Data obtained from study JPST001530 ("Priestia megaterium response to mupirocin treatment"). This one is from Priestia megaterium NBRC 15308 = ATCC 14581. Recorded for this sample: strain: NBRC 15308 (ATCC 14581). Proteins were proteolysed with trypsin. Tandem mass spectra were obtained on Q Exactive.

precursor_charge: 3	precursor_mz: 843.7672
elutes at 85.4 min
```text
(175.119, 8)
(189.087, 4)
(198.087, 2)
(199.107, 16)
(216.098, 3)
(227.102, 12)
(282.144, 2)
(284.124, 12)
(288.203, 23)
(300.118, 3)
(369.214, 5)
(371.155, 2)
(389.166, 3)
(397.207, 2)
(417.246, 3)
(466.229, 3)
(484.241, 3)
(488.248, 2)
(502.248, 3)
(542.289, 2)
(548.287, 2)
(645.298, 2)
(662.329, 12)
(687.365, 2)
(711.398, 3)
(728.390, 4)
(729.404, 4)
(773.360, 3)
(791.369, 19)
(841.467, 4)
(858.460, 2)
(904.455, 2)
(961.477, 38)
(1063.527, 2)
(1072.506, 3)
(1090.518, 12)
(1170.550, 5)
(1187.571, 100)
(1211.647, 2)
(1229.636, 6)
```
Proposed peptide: TSEALKVEVGSAGIPEGIENMEIR
Certainty: firm
Next best: nothing close
Modified residues: none
Calculated monoisotopic mass: 2528.2792 Da
Mass error: +0.2 ppm
Cleavages seen: 15 of 23
Protein: Cell shape-determining protein MreB (mreB, A0A0B6ALH1)
Precursor neutral mass: 2528.280 Da
Order taken from the database: T1-S2, E3-A4, K6-E8, V9-G13
Fragment ions: [(175.119, "y1 +R"), (288.203, "y2 +I"), (417.246, "y3 +E"), (548.287, "y4 +M"), (662.329, "y5 +N"), (791.369, "y6 +E"), (904.455, "y7 +I"), (961.477, "y8 +G"), (1090.518, "y9 +E"), (1187.571, "y10 +P"), (189.087, "b2 +TS"), (389.166, "b4 +EA"), (502.248, "b5 +L"), (858.460, "b8 +KVE"), (1229.636, "b13"), (645.298, "y5-NH3"), (773.360, "y6-H2O"), (1072.506, "y9-H2O"), (1170.550, "y10-NH3"), (300.118, "b3-H2O"), (371.155, "b4-H2O"), (484.241, "b5-H2O"), (711.398, "b7-H2O"), (542.289, "b11-H2O++"), (198.087, "int. GSA-H2O"), (199.107, "int. PE-CO"), (216.098, "int. GSA"), (227.102, "int. PE"), (284.124, "int. PEG"), (397.207, "int. GIPE")]